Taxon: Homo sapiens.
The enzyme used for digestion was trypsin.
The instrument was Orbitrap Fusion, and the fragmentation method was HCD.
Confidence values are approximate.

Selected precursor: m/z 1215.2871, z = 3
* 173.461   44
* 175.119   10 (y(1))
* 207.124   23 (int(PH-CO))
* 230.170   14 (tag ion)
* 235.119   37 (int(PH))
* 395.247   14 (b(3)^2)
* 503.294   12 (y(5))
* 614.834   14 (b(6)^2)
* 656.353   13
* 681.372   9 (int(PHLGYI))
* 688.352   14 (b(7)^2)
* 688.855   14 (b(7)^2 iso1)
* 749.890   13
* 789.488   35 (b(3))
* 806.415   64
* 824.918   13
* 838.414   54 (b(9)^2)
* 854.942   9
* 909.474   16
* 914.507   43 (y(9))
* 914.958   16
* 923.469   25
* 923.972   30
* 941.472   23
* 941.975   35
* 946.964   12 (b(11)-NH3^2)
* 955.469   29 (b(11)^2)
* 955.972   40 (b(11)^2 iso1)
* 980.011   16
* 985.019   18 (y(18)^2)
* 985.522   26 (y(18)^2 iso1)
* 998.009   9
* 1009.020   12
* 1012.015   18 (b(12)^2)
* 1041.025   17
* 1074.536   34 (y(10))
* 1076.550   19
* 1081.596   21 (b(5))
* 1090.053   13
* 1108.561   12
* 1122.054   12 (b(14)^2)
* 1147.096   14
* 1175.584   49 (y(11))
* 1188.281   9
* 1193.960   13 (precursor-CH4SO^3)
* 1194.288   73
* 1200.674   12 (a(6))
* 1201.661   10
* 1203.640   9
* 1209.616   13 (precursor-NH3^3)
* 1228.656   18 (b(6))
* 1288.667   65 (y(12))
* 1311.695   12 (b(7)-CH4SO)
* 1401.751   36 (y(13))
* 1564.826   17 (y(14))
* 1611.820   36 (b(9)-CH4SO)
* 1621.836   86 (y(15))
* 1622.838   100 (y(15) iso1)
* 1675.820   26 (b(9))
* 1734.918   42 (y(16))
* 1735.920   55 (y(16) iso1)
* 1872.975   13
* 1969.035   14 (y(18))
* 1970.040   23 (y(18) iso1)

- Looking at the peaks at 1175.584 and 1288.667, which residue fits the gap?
  The separation is 113.083, consistent with leucine or isoleucine (L/I) at residue mass 113.084.

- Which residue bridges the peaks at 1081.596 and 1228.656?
  Observed difference: 147.060. Matching residue: phenylalanine (F). Residue mass: 147.068.

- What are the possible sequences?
  (+229.16)-SK(+229.16)DYEFM(+15.99)WNPHLGYILTC(+57.02)PSNLGTGLR (high)

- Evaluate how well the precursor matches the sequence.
  The deviation from the calculated m/z of 1215.2862 is +0.7 ppm.

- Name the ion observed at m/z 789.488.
  It is b(3) at m/z 789.488: the first 3 residues (SKD), charge 1+.

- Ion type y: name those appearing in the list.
  y1, y5, y9, y10, y11, y12, y13, y14, y15, y16 and y18.

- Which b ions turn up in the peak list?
  b3, b5, b6, b7, b9, b11, b12 and b14.